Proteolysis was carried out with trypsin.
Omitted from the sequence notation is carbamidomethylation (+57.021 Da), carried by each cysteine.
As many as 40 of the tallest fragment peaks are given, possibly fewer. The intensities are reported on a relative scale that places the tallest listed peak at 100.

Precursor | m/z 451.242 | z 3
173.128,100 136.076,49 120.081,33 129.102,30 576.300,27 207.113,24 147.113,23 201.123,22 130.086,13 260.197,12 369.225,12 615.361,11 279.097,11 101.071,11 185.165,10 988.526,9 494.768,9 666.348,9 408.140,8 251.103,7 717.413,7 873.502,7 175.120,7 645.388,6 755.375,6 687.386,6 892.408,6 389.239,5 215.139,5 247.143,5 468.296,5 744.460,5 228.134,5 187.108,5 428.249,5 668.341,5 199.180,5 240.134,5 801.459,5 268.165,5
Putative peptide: TVYDEVQKEIK
Certainty: 99%
Not ruled out: -
PTMs: none
Chemical formula: C60H98N14O21
Calculated mass: 1350.7031 Da
Share of listed intensity explained: 68%
Backbone bonds with an ion: 8 of 10
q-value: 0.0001
Order not fixed by the main ion series: T1-V2, Q7-K8
Labelled peaks: imm. Q = 101.07, y1-H2O = 129.10, y1-NH3 = 130.09, imm. Y = 136.08, y1 = 147.11, a2 = 173.13, b2 = 201.12, internal VQ = 228.13, internal YD-CO = 251.10, y2 = 260.20, internal YD = 279.10, y3 = 389.24, internal YDE = 408.14, y7-H2O++ = 428.25, y8++ = 494.77, y9++ = 576.30, y5 = 645.39, y6 = 744.46, y7 = 873.50, y8 = 988.53
Probably co-isolated: VSVFVPPR/2 at m/z 450.77, with y1 = 175.12, b2 = 187.11, y3 = 369.23, y4 = 468.30, y5 = 615.36, y7 = 801.46